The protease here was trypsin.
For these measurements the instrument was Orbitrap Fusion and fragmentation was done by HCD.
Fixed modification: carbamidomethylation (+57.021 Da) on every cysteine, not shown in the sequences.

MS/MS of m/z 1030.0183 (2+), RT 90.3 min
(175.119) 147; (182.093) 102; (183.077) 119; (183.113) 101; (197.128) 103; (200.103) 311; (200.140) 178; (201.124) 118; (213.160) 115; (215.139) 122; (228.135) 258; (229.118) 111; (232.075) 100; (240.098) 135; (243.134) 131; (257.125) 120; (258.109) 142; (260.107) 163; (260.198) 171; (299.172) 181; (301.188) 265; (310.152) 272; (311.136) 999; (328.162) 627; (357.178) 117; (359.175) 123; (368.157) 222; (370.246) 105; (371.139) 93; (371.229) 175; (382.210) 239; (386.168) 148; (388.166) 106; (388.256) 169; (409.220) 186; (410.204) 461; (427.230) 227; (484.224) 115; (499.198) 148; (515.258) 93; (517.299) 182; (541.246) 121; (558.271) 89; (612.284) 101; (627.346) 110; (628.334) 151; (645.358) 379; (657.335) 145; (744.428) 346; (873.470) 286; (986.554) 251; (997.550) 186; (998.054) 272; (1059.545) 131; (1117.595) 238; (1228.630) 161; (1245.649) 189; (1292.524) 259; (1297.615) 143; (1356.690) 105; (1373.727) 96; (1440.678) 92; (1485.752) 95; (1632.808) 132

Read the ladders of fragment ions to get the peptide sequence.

Precursor m/z 1030.0183, charge 2+, neutral mass 2058.022 Da.

y ladder, read from the C-terminal end, beginning with water plus a proton (19.018):
y2 260.198: +241.180 = possibly K + L/I
y3 388.256: +128.058 = Q
y4 517.299: +129.043 = E
y5 645.358: +128.059 = Q
y6 744.428: +99.070 = V
y7 873.470: +129.042 = E
y8 986.554: +113.084 = L/I
y9 1117.595: +131.041 = M
y10 1245.649: +128.054 = Q
y ion 1632.808: +387.159 = residues not identified by this step
The gap from the last y ion to the whole peptide (MH+) is 426.22, which corresponds to residues not identified by this step

b series, reading in from the N-terminus, initial value a proton (1.007):
b2 200.103: +199.096 = possibly A + Q
b3 328.162: +128.059 = Q
b4 427.230: +99.068 = V
b5 558.271: +131.041 = M

Joining the ladders at b 558.271 and y 1245.649: 256.12 = possibly Q + Q

Reading, N- to C-terminus: [gap 199.096]QVM[gap 256.12]QMLEVQEQ[gap 241.180] (unresolved stretches are given as masses). L = Leu or Ile.

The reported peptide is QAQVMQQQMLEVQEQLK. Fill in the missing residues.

199.096 Da is QA, whose residues add up to 199.096.
256.12 Da is QQ, whose residues add up to 256.117.
241.180 Da is LK, whose residues add up to 241.179.
Total: 2058.024 Da calculated, 2058.022 Da from the precursor.

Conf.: almost certain, 99%
Explained peaks: 311.136 = b(3)-NH3, 328.162 = b(3), 410.204 = b(4)-NH3, 645.358 = y(5), 744.428 = y(6), 200.103 = b(2), 873.470 = y(7), 310.152 = b(3)-H2O, 228.135 = int(QV), 986.554 = y(8), 1117.595 = y(9), 427.230 = b(4), 368.157 = int(QEQ-H2O), 1245.649 = y(10), 409.220 = b(4)-H2O, 517.299 = y(4), 299.172 = int(AQV), 200.140 = int(QV-CO), 371.229 = y(3)-NH3, 260.198 = y(2), 388.256 = y(3), 260.107 = int(MQ), 1228.630 = y(10)-NH3, 628.334 = y(5)-NH3, 386.168 = int(QEQ), 1297.615 = b(11)-H2O, 258.109 = int(QE), 240.098 = int(QE-H2O), 1632.808 = y(13), 243.134 = int(LE), 359.175 = int(QVM), 215.139 = int(LE-CO), 541.246 = b(5)-NH3, 257.125 = int(QQ), 183.077 = b(2)-NH3, 201.124 = int(EV-CO), 357.178 = int(EVQ), 229.118 = int(EV), 627.346 = y(5)-H2O, 388.166 = int(MQQ), 1356.690 = y(11)-NH3, 370.246 = y(3)-H2O, 182.093 = b(2)-H2O, 558.271 = b(5)